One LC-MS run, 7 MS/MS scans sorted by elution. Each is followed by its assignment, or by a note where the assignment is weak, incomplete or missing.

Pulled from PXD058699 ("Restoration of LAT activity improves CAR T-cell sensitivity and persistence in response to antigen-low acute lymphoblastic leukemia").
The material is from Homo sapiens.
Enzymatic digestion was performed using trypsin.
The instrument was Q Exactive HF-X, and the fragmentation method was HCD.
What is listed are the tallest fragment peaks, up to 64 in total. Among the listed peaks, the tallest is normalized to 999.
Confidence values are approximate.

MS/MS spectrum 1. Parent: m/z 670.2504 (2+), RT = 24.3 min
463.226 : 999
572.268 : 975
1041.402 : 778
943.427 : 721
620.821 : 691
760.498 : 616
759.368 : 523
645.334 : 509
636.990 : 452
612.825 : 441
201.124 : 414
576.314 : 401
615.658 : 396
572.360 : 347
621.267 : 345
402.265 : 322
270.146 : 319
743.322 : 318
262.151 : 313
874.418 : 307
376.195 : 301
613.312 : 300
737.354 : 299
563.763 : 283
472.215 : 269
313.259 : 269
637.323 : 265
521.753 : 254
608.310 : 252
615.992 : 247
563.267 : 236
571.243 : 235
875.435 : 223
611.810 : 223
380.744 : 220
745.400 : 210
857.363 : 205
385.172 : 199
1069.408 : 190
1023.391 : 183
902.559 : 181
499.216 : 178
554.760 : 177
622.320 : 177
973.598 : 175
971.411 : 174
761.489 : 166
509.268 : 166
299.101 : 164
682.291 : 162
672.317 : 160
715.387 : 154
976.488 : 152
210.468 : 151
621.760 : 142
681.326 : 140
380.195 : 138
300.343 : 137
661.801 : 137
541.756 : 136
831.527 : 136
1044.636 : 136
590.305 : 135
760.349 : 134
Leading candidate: TVS(+79.97)DNS(+79.97)LSNSR (confidence 0.95)
Matched peaks:
mz,ion
201.124,b2
262.151,y2
270.146,b3-H3PO4
376.195,y3
380.195,y7-H3PO4²⁺
385.172,b4-H3PO4
463.226,y4
499.216,b5-H3PO4
576.314,y5
621.267,precursor-H3PO4²⁺
645.334,y6-H3PO4
743.322,y6
759.368,y7-H3PO4
857.363,y7
1041.402,y9-H3PO4

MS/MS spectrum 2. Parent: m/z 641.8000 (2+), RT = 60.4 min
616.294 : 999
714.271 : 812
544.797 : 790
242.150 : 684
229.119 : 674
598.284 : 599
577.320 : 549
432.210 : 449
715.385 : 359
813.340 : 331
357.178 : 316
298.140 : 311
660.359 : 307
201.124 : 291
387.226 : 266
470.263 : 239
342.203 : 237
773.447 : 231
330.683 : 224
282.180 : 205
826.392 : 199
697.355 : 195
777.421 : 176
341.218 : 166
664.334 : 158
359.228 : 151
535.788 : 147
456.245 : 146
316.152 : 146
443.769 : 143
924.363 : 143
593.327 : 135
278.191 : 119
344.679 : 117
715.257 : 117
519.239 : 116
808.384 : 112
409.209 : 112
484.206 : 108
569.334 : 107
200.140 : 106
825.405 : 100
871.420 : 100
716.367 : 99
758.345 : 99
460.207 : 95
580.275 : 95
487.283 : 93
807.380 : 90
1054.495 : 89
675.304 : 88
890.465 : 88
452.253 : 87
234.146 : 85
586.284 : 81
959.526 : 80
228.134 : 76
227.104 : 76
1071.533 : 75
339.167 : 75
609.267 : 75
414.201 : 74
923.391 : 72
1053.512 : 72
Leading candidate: IDLQVPSS(+79.97)ESK (confidence 0.55); IDLQVPS(+79.97)SESK (confidence 0.25); IDLQVPSSES(+79.97)K (confidence 0.20)
Matched peaks, assuming the first:
mz,ion
201.124,a2
229.119,b2
234.146,y2
341.218,internal LQV
342.203,b3
357.178,internal DLQ
432.210,y4-H3PO4
452.253,b4-H2O
456.245,internal DLQV
470.263,b4
519.239,y5-H3PO4
569.334,b5
616.294,y6-H3PO4
714.271,y6
813.340,y7
923.391,y8-H2O
1071.533,y10-H3PO4

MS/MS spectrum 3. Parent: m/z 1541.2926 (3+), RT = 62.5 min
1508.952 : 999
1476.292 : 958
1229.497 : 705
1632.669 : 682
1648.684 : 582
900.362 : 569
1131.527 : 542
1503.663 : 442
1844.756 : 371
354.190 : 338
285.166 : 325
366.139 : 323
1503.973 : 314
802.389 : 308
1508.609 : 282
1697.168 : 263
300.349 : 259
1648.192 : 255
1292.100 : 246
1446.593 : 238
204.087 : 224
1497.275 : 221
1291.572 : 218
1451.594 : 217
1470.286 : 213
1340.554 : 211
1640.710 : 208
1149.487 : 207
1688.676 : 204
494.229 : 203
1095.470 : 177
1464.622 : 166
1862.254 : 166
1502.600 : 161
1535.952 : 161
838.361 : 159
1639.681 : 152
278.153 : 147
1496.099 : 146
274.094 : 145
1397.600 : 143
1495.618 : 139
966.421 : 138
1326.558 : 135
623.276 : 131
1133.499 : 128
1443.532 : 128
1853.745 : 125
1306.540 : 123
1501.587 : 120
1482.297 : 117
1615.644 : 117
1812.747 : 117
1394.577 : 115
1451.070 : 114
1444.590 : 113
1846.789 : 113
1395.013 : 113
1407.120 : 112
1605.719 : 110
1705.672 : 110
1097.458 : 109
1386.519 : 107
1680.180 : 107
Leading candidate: RQS(+79.97)GLYDSQNPPTVNNC(+57.02)AQDRES(+79.97)PDGSYTEEQSQESEMK (confidence 0.80); RQS(+79.97)GLYDSQNPPT(+79.97)VNNC(+57.02)AQDRESPDGSYTEEQSQESEMK (confidence 0.05)
Matched peaks, assuming the first:
mz,ion
278.153,y2
285.166,b2
354.190,b3-H3PO4
494.229,y4
623.276,y5
802.389,b7-H3PO4
838.361,y7
900.362,b7
966.421,y8
1095.470,y9
1097.458,b9-H2O
1131.527,b10-H3PO4
1229.497,b10
1326.558,b11
1340.554,b23-H3PO4²⁺
1446.593,b25-H3PO4²⁺
1451.070,y25-H3PO4²⁺
1508.609,precursor-H3PO4³⁺
1508.952,precursor-H3PO4³⁺ iso1
1605.719,b14-H2O
1615.644,y14-NH3
1632.669,y14
1648.192,y29-H3PO4²⁺
1648.684,y29-H3PO4²⁺ iso1
1688.676,y29-NH3²⁺
1697.168,y29²⁺
1812.747,y32-H3PO4²⁺
1844.756,y16

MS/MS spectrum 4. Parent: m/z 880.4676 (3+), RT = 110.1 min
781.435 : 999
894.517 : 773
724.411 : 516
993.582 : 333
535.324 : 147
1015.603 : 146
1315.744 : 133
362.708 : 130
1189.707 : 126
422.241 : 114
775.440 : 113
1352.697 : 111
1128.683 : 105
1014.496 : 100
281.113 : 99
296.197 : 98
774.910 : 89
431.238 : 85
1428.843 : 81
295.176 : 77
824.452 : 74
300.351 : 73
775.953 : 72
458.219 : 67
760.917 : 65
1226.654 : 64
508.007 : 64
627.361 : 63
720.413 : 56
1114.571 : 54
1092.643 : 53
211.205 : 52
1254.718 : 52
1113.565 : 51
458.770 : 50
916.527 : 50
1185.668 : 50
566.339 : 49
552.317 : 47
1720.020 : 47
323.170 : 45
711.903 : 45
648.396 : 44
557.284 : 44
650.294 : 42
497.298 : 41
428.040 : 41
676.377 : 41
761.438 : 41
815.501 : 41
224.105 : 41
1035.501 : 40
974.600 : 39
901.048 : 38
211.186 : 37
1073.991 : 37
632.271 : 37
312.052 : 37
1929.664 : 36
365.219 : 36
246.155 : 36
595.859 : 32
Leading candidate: AT(+79.97)PTKAPAPVVLGS(+79.97)PVVLGPPVGQAR (confidence 0.80); ATPT(+79.97)KAPAPVVLGS(+79.97)PVVLGPPVGQAR (confidence 0.15)
Matched peaks, assuming the first:
mz,ion
246.155,y2
296.197,internal PVV
362.708,y7²⁺
365.219,internal PAPV
431.238,y4
458.219,b9²⁺
458.770,b10-H3PO4²⁺
497.298,y10²⁺
552.317,b6-H3PO4
557.284,b11²⁺
627.361,y6
632.271,b6-H2O
650.294,b6
720.413,b8-H3PO4
724.411,y7
774.910,b16-H3PO4²⁺
781.435,y8
824.452,b17-H3PO4²⁺
894.517,y9
916.527,b10-H3PO4
993.582,y10
1014.496,b10
1015.603,b11-H3PO4
1092.643,y11
1113.565,b11
1114.571,b11 iso1
1128.683,b12-H3PO4
1185.668,y24-NH3²⁺
1189.707,y12
1226.654,b12
1315.744,y14-H3PO4
1352.697,b14-H3PO4
1428.843,y15-H3PO4

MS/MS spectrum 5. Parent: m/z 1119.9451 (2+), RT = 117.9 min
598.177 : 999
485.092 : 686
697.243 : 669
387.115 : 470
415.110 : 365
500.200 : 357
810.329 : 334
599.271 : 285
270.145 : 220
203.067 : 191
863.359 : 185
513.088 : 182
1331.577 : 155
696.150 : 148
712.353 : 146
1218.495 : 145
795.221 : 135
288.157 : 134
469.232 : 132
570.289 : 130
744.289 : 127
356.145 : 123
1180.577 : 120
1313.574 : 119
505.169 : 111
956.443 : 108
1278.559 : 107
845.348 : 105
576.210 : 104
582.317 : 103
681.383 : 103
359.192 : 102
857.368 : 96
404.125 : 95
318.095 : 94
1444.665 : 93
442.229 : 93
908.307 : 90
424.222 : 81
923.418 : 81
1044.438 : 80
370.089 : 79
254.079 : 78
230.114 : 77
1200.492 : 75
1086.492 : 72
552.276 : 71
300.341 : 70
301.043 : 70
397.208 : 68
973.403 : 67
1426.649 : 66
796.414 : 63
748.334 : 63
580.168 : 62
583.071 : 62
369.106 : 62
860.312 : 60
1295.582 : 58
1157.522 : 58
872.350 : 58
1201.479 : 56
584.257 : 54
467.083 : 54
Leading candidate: TSVATQC(+57.02)DPEEIIVLS(+79.97)DS(+79.97)D (confidence 0.99)
Matched peaks:
mz,ion
203.067,y2-H3PO4
230.114,internal TQ
270.145,b3-H2O
288.157,b3
301.043,y2
318.095,y3-H3PO4
356.145,internal PEE
359.192,b4
404.125,internal QC(+57.02)D
442.229,b5-H2O
469.232,internal PEEI
485.092,y4-H3PO4
505.169,internal TQC(+57.02)D
570.289,b6-H2O
582.317,internal PEEII
583.071,y4
598.177,y5-H3PO4
681.383,internal PEEIIV
696.150,y5
697.243,y6-H3PO4
748.334,b7
795.221,y6
810.329,y7-H3PO4
845.348,b8-H2O
863.359,b8
908.307,y7
923.418,y8-H3PO4
1200.492,b11-H2O
1201.479,b11-NH3
1218.495,b11
1278.559,y11-H3PO4
1313.574,b12-H2O
1331.577,b12
1426.649,b13-H2O
1444.665,b13

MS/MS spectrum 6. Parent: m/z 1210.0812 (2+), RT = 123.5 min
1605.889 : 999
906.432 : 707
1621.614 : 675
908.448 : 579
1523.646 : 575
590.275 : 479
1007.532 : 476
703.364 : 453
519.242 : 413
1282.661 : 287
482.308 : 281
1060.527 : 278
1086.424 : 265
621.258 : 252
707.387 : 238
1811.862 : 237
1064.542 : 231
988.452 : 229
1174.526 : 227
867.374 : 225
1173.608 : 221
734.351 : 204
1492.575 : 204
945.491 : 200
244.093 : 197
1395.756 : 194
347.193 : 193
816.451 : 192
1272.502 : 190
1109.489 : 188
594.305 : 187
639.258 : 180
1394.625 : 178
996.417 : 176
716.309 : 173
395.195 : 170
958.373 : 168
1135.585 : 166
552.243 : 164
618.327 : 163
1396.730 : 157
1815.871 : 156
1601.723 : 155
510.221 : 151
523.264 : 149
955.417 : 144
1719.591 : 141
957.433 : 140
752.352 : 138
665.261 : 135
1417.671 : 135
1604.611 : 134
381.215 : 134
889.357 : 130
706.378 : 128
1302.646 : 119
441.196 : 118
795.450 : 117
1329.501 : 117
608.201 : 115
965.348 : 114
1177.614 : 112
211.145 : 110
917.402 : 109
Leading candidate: S(+79.97)VSPS(+79.97)PVPLLFQPDQNAPPIR (confidence 0.45); S(+79.97)VS(+79.97)PSPVPLLFQPDQNAPPIR (confidence 0.30); SVS(+79.97)PS(+79.97)PVPLLFQPDQNAPPIR (confidence 0.10)
Matched peaks, assuming the first:
mz,ion
482.308,y4
716.309,b7-H3PO4
795.450,y7
1007.532,y9
1135.585,y10
1282.661,y11
1394.625,b12-H2O
1395.756,y12
1605.889,y14

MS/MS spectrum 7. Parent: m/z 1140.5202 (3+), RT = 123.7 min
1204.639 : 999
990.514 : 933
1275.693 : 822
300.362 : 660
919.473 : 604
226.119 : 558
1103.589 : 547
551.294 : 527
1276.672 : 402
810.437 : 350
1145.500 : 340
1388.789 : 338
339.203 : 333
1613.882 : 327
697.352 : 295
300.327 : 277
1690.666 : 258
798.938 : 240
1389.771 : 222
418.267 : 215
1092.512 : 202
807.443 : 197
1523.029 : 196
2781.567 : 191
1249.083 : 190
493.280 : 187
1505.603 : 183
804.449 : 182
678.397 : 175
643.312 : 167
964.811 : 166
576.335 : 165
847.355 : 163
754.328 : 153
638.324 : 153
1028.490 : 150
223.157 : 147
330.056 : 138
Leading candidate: HLSNVSS(+79.97)TGSIDM(+15.99)VDS(+79.97)PQLATLADEVSASLAK (confidence 0.25); HLSNVSS(+79.97)TGS(+79.97)IDM(+15.99)VDSPQLATLADEVSASLAK (confidence 0.20); HLSNVSST(+79.97)GSIDM(+15.99)VDS(+79.97)PQLATLADEVSASLAK (confidence 0.10); HLSNVSSTGS(+79.97)IDM(+15.99)VDS(+79.97)PQLATLADEVSASLAK (confidence 0.10); none of these (confidence 0.35)
Matched peaks, assuming the first:
mz,ion
223.157,a2
226.119,internal PQ
339.203,internal PQL
418.267,y4
551.294,b5
576.335,y6
638.324,b6
798.938,y16-NH3²⁺
804.449,y8
807.443,y16²⁺
919.473,y9
990.514,y10
1103.589,y11
1145.500,b11-H2O
1204.639,y12
1249.083,y24-NH3²⁺
1275.693,y13
1613.882,y16